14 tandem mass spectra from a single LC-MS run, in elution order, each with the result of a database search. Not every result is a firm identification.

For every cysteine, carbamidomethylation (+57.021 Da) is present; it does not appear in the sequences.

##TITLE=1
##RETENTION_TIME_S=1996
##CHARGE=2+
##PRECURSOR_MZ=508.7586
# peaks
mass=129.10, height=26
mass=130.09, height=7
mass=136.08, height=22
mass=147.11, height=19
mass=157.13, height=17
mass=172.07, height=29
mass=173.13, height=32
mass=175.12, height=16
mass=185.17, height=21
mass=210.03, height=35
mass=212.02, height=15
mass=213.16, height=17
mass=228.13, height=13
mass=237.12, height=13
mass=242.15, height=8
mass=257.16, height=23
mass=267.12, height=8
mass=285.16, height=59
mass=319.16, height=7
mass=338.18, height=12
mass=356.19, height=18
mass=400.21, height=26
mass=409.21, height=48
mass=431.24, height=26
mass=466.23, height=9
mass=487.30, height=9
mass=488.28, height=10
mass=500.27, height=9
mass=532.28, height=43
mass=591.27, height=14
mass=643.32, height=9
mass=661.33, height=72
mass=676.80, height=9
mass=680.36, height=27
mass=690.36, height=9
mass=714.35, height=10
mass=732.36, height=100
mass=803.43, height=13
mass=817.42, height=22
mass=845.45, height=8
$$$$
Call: (carb)-GALAETGAGAR (good)
Elemental formula: C40H69N15O16
Share of listed intensity explained: 47%
Observed mass: 1015.503 Da
Order not shown by the fragments: G1-A2, G7-A10
Identified fragments: b2+ = 172.07, y1+ = 175.12, a3+ = 257.16, b3+ = 285.16, b4-H2O+ = 338.18, b4+ = 356.19, y5+ = 431.24, y6+ = 532.28, y7-H2O+ = 643.32, y7+ = 661.33, y8+ = 732.36, y9+ = 845.45

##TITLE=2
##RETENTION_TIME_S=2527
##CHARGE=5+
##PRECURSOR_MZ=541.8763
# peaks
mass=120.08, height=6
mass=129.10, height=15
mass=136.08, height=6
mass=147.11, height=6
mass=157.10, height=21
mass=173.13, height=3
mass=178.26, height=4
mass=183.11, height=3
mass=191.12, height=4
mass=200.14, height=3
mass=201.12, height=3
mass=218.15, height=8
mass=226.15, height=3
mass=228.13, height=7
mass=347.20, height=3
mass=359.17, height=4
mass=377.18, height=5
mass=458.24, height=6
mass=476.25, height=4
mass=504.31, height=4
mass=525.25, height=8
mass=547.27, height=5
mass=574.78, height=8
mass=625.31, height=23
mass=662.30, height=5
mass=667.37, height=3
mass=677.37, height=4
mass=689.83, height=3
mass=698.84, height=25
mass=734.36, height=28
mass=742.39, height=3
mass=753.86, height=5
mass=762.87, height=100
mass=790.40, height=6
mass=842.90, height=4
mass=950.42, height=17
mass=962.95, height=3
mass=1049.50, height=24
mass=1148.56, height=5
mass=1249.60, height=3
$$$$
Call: LGAQAHPFVVDCSQREEIYSAAKK isolated at M+1 (tentative)
Observed mass: 2704.345 Da (M+1 peak)
Identified fragments: Imm-F = 120.08, y1-H2O+ = 129.10, Imm-Y = 136.08, y1+ = 147.11, y5+ = 504.31, y6+ = 667.37, y14++ = 842.90, b17++ = 962.95

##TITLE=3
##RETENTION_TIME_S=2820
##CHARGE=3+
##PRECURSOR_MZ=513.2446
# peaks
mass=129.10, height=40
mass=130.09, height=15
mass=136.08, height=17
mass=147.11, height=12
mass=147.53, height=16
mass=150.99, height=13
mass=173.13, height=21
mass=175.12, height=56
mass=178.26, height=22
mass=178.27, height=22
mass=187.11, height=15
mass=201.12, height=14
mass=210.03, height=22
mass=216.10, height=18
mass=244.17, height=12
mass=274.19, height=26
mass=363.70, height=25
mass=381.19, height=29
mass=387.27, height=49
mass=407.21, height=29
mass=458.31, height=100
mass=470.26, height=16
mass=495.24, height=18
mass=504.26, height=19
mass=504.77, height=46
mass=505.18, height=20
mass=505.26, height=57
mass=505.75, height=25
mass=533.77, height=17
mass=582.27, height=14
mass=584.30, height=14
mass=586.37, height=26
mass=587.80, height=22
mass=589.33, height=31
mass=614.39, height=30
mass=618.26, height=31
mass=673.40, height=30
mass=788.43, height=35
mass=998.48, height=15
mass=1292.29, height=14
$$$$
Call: LSGCEAMDSQALVR isolated at M+1 (firm)
Elemental formula: C61H105N19O23S2
Share of listed intensity explained: 37%
Observed mass: 1536.712 Da (M+1 peak)
Order not shown by the fragments: L1-S2, G3-A6
Identified fragments: a2+ = 173.13, y1+ = 175.12, b2+ = 201.12, y2+ = 274.19, y3+ = 387.27, y4+ = 458.31, y5+ = 586.37, b6+ = 618.26, y6+ = 673.40, y7+ = 788.43

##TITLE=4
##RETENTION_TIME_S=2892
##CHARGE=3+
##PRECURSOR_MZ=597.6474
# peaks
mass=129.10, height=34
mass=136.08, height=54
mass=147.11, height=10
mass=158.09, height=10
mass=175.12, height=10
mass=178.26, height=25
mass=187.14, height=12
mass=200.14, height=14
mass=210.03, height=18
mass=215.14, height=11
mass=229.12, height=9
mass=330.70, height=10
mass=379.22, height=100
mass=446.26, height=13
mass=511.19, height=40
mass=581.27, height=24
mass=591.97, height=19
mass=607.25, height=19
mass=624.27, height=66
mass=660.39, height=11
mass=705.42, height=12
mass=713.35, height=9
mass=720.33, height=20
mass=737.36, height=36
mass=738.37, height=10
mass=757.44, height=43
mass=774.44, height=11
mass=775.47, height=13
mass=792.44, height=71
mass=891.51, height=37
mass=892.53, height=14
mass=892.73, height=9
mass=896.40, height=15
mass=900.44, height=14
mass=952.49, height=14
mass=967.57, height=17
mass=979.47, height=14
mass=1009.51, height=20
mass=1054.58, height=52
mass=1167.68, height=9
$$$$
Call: (carb)-HSENILYVSSETIKK (fair)
Observed mass: 1789.920 Da
Identified fragments: y1-H2O+ = 129.10, Imm-Y = 136.08, y1+ = 147.11, internal TI-CO = 187.14, internal TI = 215.14, y8++ = 446.26, b4+ = 511.19, parent-NH3+++ = 591.97, b5-NH3+ = 607.25, b5+ = 624.27, y6+ = 705.42, b6-NH3+ = 720.33, b6+ = 737.36, y7-H2O+ = 774.44, y7+ = 792.44, y8+ = 891.51, y9+ = 1054.58

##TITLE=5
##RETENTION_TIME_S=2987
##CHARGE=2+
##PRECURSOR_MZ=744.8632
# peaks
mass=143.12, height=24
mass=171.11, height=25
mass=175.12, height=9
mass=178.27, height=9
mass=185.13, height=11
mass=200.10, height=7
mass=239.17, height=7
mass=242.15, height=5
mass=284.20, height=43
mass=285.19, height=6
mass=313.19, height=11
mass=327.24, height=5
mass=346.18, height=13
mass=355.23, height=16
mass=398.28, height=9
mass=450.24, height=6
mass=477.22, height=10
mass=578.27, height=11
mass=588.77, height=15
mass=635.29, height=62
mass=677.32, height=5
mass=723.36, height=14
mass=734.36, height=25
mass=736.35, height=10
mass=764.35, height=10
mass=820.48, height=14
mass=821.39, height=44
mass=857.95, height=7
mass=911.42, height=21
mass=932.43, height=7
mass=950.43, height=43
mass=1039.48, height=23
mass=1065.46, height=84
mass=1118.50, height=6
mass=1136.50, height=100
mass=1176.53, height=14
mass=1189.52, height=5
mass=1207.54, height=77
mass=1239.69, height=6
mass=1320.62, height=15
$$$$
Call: (carb)-GVLHQFSGTETNR (tentative)
Observed mass: 1487.712 Da
Identified fragments: y1+ = 175.12, b2+ = 200.10, a3+ = 285.19, b3+ = 313.19, b4+ = 450.24, b9-NH3++ = 477.22, y10++ = 588.77, y6+ = 677.32, parent-NH3++ = 736.35, y7+ = 764.35, y8+ = 911.42, y9+ = 1039.48, y10+ = 1176.53

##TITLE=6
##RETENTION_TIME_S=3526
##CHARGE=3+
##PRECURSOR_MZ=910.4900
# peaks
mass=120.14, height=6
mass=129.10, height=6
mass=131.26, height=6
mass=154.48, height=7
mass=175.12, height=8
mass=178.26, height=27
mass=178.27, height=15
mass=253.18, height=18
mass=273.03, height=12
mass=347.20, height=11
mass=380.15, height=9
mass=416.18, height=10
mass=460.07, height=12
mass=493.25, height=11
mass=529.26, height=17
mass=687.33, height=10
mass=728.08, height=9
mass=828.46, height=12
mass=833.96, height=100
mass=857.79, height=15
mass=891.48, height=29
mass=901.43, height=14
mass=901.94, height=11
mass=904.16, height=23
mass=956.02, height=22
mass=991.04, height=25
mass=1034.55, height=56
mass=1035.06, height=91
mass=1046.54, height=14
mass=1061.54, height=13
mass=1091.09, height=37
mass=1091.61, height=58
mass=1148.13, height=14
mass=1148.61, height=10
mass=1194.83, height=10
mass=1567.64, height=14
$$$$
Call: GTSSTILSAKDPLPVIASREEVEATR isolated at M+2 (good)
Elemental formula: C116H199N33O42
Share of listed intensity explained: 56%
Observed mass: 2728.448 Da (M+2 peak)
Order not shown by the fragments: G1-I6, A9-K10, P12-E23, A24-T25
Identified fragments: y1+ = 175.12, y3+ = 347.20, b5-H2O+ = 416.18, b6-H2O+ = 529.26, y6-NH3+ = 687.33, y15++ = 833.96, y16++ = 891.48, parent-NH3+++ = 904.16, y18++ = 991.04, y19++ = 1034.55, y19++ 13C = 1035.06, b11+ = 1061.54, y20++ = 1091.09

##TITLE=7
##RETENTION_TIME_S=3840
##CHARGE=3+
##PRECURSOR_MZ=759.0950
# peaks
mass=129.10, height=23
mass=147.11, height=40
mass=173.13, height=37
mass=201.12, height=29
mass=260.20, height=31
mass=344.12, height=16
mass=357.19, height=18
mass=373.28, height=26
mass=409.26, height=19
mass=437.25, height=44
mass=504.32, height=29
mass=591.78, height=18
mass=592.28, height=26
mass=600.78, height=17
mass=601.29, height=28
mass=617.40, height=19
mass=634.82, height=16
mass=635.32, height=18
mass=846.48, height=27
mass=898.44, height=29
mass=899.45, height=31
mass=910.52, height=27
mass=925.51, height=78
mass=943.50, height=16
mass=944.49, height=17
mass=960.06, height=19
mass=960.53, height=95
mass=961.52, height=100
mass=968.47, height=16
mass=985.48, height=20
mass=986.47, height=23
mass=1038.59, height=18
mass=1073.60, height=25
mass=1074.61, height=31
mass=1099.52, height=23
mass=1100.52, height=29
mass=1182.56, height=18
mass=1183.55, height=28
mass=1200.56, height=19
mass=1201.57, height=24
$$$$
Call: (carb)-GQKVLDSGAPIKIPVGPETLGR (speculative) or GQK(carb)VLDSGAPIKIPVGPETLGR (speculative)
Same sequence; the site is what is uncertain.
Observed mass: 2274.263 Da
Identified fragments (top candidate): b3+ = 357.19, b9+ = 899.45, y18++ = 910.52, y9+ = 925.51, y19++ = 960.06, y10+ = 1038.59

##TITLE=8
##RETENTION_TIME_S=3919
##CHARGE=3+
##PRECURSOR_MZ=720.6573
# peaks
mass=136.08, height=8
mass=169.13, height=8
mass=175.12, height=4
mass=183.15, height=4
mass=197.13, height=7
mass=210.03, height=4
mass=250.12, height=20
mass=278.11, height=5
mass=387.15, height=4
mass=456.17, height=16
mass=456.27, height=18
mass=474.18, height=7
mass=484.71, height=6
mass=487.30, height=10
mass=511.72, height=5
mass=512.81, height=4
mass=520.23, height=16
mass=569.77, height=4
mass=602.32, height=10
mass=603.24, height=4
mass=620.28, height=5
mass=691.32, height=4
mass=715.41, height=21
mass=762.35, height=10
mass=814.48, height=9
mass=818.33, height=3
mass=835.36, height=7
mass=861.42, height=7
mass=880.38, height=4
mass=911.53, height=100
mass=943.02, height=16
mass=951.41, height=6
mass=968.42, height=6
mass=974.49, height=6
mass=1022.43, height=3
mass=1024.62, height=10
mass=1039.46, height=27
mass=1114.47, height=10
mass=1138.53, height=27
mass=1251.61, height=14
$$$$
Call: QTTNFENPIYAEMDTEQK isolated at M+1 (good)
Elemental formula: C92H139N23O35S
Share of listed intensity explained: 9%
Observed mass: 2158.950 Da (M+1 peak)
Order not shown by the fragments: Q1-N7, P8-I9, E12-M13, D14-K18
Identified fragments: Imm-Y = 136.08, y5+ = 620.28, b7-NH3+ = 818.33, b7+ = 835.36, y7+ = 880.38, y8+ = 951.41, y9+ = 1114.47

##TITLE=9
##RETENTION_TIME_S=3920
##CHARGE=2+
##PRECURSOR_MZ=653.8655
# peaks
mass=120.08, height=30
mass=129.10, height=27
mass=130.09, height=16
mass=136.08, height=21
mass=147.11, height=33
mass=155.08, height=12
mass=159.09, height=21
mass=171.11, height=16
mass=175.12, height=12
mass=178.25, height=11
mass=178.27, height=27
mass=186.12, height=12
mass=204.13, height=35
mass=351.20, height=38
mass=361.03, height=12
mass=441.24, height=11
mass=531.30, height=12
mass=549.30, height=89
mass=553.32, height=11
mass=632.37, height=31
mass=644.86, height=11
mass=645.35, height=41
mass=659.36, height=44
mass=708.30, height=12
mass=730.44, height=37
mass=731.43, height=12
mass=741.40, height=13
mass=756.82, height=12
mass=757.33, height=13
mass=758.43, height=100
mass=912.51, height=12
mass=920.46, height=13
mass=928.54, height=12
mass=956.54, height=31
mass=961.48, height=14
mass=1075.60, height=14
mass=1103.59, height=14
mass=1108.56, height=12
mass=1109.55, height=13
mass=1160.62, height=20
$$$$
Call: (carb)-RFVNVVPTFGK (tentative)
Observed mass: 1305.716 Da
Identified fragments: Imm-F = 120.08, y1-H2O+ = 129.10, y1-NH3+ = 130.09, y1+ = 147.11, y2-H2O+ = 186.12, y2+ = 204.13, y3+ = 351.20, y5-H2O+ = 531.30, y5+ = 549.30, parent-H2O++ = 644.86, parent-NH3++ = 645.35, b5+ = 659.36, a6+ = 730.44, b6-NH3+ = 741.40, b6+ = 758.43, a8+ = 928.54, b8+ = 956.54, a9+ = 1075.60, b9+ = 1103.59, b10+ = 1160.62

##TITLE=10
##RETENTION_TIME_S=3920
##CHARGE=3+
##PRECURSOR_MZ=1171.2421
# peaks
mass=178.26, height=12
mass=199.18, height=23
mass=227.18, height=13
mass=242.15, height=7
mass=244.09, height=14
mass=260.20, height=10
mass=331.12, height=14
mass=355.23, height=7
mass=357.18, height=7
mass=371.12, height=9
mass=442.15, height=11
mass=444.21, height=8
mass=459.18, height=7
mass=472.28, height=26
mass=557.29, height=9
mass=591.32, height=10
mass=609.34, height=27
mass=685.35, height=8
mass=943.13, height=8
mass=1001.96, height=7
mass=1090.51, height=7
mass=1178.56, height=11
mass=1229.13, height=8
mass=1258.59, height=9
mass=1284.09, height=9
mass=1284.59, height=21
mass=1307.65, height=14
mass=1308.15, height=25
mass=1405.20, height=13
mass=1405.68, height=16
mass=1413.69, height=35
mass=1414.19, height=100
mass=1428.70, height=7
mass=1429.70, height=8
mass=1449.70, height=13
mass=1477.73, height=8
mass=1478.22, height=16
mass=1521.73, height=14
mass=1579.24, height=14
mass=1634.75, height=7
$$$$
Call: LLQDSGAPDGTLN(deam)IIHGQHDAVNFICDHPDIK (tentative) or LLQDSGAPDGTLNIIHGQHDAVNFICDHPDIK isolated at M+1 (speculative)
A deamidated peptide is hard to tell from a heavier isotope of the unmodified one.
Observed mass: 3510.704 Da
Identified fragments (top candidate): a2+ = 199.18, b2+ = 227.18, internal LQ = 242.15, internal QD = 244.09, y2+ = 260.20, internal QDS = 331.12, b3+ = 355.23, internal LQD = 357.18, internal LQDS = 444.21, y4+ = 472.28, b5+ = 557.29, y5-H2O+ = 591.32, y5+ = 609.34, b7+ = 685.35, y17++ = 1001.96, y10+ = 1258.59, y23++ = 1308.15, y25-NH3++ = 1405.68, y25++ = 1414.19, y12+ = 1428.70, y12+ 13C = 1429.70, y26++ = 1449.70, y27++ = 1478.22, y28++ = 1521.73, y29++ = 1579.24, y30-NH3++ = 1634.75

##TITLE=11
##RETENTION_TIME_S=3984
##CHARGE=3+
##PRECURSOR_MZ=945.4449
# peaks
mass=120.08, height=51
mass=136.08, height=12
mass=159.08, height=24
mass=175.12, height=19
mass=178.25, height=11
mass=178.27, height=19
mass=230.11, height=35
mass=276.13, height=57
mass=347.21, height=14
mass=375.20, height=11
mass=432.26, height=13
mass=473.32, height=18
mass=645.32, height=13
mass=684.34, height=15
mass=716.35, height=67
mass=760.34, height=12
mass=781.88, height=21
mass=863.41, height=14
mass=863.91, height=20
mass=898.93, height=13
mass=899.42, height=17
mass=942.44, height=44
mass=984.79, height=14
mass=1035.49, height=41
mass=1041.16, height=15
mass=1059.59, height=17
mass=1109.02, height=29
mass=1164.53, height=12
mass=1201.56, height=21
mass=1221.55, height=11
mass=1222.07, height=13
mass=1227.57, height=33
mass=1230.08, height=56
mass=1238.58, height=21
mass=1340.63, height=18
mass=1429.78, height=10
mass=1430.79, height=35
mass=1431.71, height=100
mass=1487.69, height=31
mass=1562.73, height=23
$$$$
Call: AGFVGGQFWSAYMPCDTQNKDAVKR isolated at M+1 (firm)
Elemental formula: C125H185N35O37S2
Share of listed intensity explained: 72%
Observed mass: 2833.313 Da (M+1 peak)
Order not shown by the fragments: A1-F3, G6-Q7, P14-D16, T17-D21, A22-K24
Identified fragments: Imm-F = 120.08, Imm-Y = 136.08, internal SA = 159.08, y1+ = 175.12, internal TQ = 230.11, b3+ = 276.13, a4+ = 347.21, b4+ = 375.20, y4+ = 473.32, y12++ = 716.35, y13++ = 781.88, y14++ = 863.41, y14++ 13C = 863.91, y15++ = 898.93, y16++ = 942.44, y17++ = 1035.49, y9+ = 1059.59, y18++ = 1109.02, y19-NH3++ = 1164.53, y20++ = 1201.56, y21-NH3++ = 1221.55, y21++ = 1230.08, y12+ = 1431.71, y13+ = 1562.73

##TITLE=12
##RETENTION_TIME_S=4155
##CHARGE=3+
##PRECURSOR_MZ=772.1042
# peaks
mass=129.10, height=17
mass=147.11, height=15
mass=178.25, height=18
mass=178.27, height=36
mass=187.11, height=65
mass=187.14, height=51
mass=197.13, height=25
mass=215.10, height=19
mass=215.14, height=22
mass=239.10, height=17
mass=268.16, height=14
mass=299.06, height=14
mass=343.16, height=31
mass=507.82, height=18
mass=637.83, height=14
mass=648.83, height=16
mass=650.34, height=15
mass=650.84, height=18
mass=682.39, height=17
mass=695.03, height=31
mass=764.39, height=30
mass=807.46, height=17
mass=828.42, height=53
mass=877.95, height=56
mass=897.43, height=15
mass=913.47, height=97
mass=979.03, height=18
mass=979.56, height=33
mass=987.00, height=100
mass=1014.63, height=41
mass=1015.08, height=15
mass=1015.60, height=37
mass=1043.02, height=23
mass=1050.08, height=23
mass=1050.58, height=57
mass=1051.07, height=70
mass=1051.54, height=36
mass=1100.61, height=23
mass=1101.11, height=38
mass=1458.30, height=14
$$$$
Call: ITAASQEHGLKYPAFIVNLIK isolated at M+1 (good)
Elemental formula: C108H173N27O29
Share of listed intensity explained: 31%
Observed mass: 2313.291 Da (M+1 peak)
Order not shown by the fragments: S5-Y12, P13-N18
Identified fragments: y1-H2O+ = 129.10, y1+ = 147.11, y3++ = 187.14, b2-H2O+ = 197.13, b2+ = 215.14, b3-H2O+ = 268.16, y9++ = 507.82, b12++ = 650.34, b12++ 13C = 650.84, y17++ = 979.03, y9+ = 1014.63, y19++ = 1050.08, y19++ 13C = 1050.58, y20++ = 1100.61, y20++ 13C = 1101.11

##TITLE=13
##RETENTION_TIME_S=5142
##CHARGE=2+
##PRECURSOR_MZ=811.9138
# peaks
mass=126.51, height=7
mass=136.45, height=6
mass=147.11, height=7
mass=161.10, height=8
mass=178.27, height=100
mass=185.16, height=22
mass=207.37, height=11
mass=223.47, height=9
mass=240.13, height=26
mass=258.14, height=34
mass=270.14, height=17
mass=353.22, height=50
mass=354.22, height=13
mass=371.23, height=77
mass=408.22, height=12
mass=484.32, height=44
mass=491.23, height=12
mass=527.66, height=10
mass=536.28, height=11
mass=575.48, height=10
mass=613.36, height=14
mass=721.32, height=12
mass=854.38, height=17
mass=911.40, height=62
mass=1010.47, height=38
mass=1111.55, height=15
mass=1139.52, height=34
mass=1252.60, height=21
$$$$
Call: (carb)-LTLLEVGCGTGANFK (good)
Elemental formula: C70H115N19O23S
Share of listed intensity explained: 64%
Observed mass: 1621.813 Da
Order not shown by the fragments: L1-T2, C8-T10, G11-A12, N13-F14
Identified fragments: y1+ = 147.11, b2-H2O+ = 240.13, b2+ = 258.14, b3-H2O+ = 353.22, b3+ = 371.23, y3+ = 408.22, b4+ = 484.32, y5+ = 536.28, b5+ = 613.36, y8+ = 854.38, y9+ = 911.40, y10+ = 1010.47, y11+ = 1139.52, y12+ = 1252.60

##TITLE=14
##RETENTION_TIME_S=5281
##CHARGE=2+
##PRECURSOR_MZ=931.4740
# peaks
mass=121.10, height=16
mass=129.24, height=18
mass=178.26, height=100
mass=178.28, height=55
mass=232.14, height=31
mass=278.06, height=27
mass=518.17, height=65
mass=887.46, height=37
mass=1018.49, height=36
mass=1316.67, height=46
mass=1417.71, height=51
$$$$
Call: FSPLTANLMNLLAEN(deam)GR (good)
Elemental formula: C81H132N22O26S
Share of listed intensity explained: 34%
Observed mass: 1860.933 Da
Order not shown by the fragments: F1-L4, A6-L8, M9-N15, G16-R17
Identified fragments: y2+ = 232.14, y9+ = 1018.49, y12+ = 1316.67, y13+ = 1417.71

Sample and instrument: Source organism: Mus musculus. Protein digestion was performed with trypsin. Mass spectrometer Orbitrap Fusion Lumos, fragmentation HCD.